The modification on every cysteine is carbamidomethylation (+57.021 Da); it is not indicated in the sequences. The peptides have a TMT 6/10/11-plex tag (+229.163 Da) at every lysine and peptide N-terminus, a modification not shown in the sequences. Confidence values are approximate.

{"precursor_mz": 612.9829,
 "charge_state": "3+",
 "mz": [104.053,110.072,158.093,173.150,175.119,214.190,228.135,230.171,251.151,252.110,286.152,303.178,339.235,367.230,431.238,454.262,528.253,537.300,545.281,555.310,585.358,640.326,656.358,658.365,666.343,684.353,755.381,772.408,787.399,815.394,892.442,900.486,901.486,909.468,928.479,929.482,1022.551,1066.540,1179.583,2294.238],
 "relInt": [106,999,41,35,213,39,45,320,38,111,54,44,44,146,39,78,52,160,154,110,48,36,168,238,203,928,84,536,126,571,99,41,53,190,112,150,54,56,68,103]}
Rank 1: HSTEMLHNLNQQR [99%]
Elemental formula: C73[13C]4H126N25[15N]O24S
Intensity explained: 92%
Bond coverage: 12 of 12
Protein: POZ-, AT hook-, and zinc finger-containing protein 1 (PATZ1, Q9HBE1)
Protein positions: 22-34
Taxon: Homo sapiens
Ions assigned: imm. M = 104.053; imm. H = 110.072; y1-NH3 = 158.093; y1 = 175.119; int NL = 228.135; whole tag = 230.171; int LH = 251.151; int HN = 252.110; y2-NH3 = 286.152; y2 = 303.178; a1 = 339.235; b1 = 367.230; y3 = 431.238; b2 = 454.262; y4-NH3 = 528.253; b3-H2O = 537.300; y4 = 545.281; b3 = 555.310; a4 = 656.358; y5 = 658.365; b4-H2O = 666.343; b4 = 684.353; y6-NH3 = 755.381; y6 = 772.408; a5 = 787.399; b5 = 815.394; y7-NH3 = 892.442; a6 = 900.486; y7 = 909.468; b6 = 928.479; y8 = 1022.551; b8 = 1179.583

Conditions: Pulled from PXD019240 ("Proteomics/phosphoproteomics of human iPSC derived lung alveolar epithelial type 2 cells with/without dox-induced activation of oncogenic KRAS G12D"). Biological source: Homo sapiens. Conditions of this sample: strain: iPSC line with NKX2-1 GFP and SFTPC tdTomato reporters; material: iPSC-derived alveolar epithelial type 2 cells; genotype: doxycycline-inducible KRAS G12D in AAVS1; extract: whole proteome; tmt mix: doxycycline vs vehicle. Digestion: trypsin. The mass spectrometer used for acquisition was Q Exactive HF-X. Fragments with a clear isotope pattern were recalculated as singly charged ions.